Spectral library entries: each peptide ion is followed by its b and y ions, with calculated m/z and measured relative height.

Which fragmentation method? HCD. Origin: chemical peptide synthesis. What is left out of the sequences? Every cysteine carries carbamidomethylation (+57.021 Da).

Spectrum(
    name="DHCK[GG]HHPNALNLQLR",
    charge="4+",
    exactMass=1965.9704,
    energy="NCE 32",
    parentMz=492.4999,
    mzs=np.array([175.119, 253.093, 265.176, 288.203, 380.830, 404.509, 413.124, 416.262, 442.204, 465.193, 513.720, 529.346, 570.741, 606.260, 643.389, 655.262, 662.802, 719.823, 776.365, 792.321, 929.380]),
    intensities=np.array([26, 27, 5, 55, 10, 14, 6, 73, 4, 10, 4, 41, 38, 100, 68, 3, 41, 52, 10, 6, 13]),
    assignment=["y1", "b2", "y4(2+)", "y2", "b8(3+)", "b9(3+)", "b3", "y3", "b10(3+)", "b6(2+)", "b7(2+)", "y4", "b8(2+)", "b9(2+)", "y5", "b4", "b10(2+)", "b11(2+)", "b12(2+)", "b5", "b6"]
)

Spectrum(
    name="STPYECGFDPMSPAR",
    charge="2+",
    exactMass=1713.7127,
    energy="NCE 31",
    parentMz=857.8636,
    mzs=np.array([175.119, 189.087, 343.209, 430.241, 561.281, 569.244, 658.334, 763.824, 773.361, 920.429, 977.451, 1137.482, 1266.524, 1429.588, 1526.640]),
    intensities=np.array([6, 3, 14, 7, 2, 1, 100, 23, 13, 6, 24, 34, 26, 11, 8]),
    assignment=["y1", "b2", "y3", "y4", "y5", "y10(2+)", "y6", "y13(2+)", "y7", "y8", "y9", "y10", "y11", "y12", "y13"]
)

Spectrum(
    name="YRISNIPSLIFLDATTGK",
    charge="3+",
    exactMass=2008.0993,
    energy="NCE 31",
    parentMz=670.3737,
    mzs=np.array([147.113, 204.134, 305.182, 374.211, 406.230, 422.737, 433.256, 466.253, 477.267, 483.269, 522.795, 579.338, 592.294, 631.853, 634.331, 652.872, 705.378, 747.415, 852.446, 903.493, 931.500, 965.530, 1044.584, 1078.614, 1157.668, 1165.646, 1262.699, 1304.736]),
    intensities=np.array([5, 8, 18, 4, 15, 2, 2, 8, 21, 2, 7, 2, 47, 7, 49, 2, 50, 70, 100, 3, 26, 35, 48, 8, 13, 10, 8, 4]),
    assignment=["y1", "y2", "y3", "b6(2+)", "y4", "b7(2+)", "b3", "b8(2+)", "y5", "y9(2+)", "b9(2+)", "b10(2+)", "y6", "y12(2+)", "b5", "b11(2+)", "y7", "b6", "y8", "b16(2+)", "b8", "y9", "b9", "y10", "b10", "y11", "y12", "b11"]
)

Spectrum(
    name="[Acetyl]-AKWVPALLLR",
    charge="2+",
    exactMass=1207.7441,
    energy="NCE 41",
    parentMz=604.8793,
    mzs=np.array([175.119, 242.150, 288.203, 341.734, 401.287, 428.229, 514.371, 527.298, 585.408, 682.461, 781.529, 967.609]),
    intensities=np.array([14, 7, 2, 2, 2, 18, 2, 6, 4, 100, 35, 30]),
    assignment=["y1", "b2", "y2", "y6(2+)", "y3", "b3", "y4", "b4", "y5", "y6", "y7", "y8"]
)

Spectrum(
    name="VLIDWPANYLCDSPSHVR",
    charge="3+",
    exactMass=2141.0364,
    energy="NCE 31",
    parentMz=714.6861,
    mzs=np.array([175.119, 213.160, 274.187, 298.169, 341.685, 411.246, 441.271, 479.214, 498.278, 535.756, 595.331, 617.288, 627.350, 674.309, 682.363, 709.828, 758.354, 797.390, 851.394, 908.907, 957.421, 965.449, 1070.505, 1233.568, 1347.611, 1418.648, 1515.701]),
    intensities=np.array([10, 67, 6, 3, 3, 4, 9, 3, 3, 4, 25, 2, 4, 11, 37, 7, 100, 18, 27, 7, 47, 6, 27, 14, 10, 7, 10]),
    assignment=["y1", "b2", "y2", "y5(2+)", "y6(2+)", "y3", "b4", "y8(2+)", "y4", "y9(2+)", "y5", "y10(2+)", "b5", "y11(2+)", "y6", "y12(2+)", "y13(2+)", "y7", "y14(2+)", "y15(2+)", "y8", "y16(2+)", "y9", "y10", "y11", "y12", "y13"]
)

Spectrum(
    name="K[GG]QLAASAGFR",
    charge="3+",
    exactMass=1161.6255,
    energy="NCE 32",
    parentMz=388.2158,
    mzs=np.array([175.119, 186.106, 225.627, 242.648, 322.187, 371.204, 379.209, 450.246, 484.288, 537.278, 555.325, 608.315, 626.362, 679.352, 713.394, 792.436, 920.495]),
    intensities=np.array([29, 2, 2, 2, 13, 33, 100, 63, 42, 81, 20, 64, 11, 26, 3, 6, 1]),
    assignment=["y1", "b2(2+)", "y4(2+)", "b3(2+)", "y2", "b2", "y3", "y4", "b3", "y5", "b4", "y6", "b5", "y7", "b6", "y8", "y9"]
)